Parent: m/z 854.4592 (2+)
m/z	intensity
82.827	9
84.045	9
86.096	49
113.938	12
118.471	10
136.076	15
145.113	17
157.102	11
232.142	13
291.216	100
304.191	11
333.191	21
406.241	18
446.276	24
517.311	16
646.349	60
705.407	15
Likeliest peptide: (itraq4)-STLAEIEDWLDK(itraq4) (confidence 99%)
Modifications: an iTRAQ 4-plex tag on the N-terminus and an iTRAQ 4-plex tag on K12; Chemical formula: C71[13C]6H122N16[15N]2O25; Error: +4.0 ppm; Explained intensity: 79%; Backbone bonds with an ion: 8 of 11; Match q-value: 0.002; Neutral mass: 1706.904 Da; Residues whose order the peaks leave open: I6-D8, W9-L10
Fragment annotation: 291.216 = y1 | 406.241 = y2 | 705.407 = y4 | 232.142 = b1 | 333.191 = b2 | 446.276 = b3 | 517.311 = b4 | 646.349 = b5 | 84.045 = Imm-E-18 | 86.096 = Imm-L/I

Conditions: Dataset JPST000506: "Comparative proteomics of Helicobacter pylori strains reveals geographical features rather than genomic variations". The sample: organism: Helicobacter pylori. The peptides result from digestion with trypsin.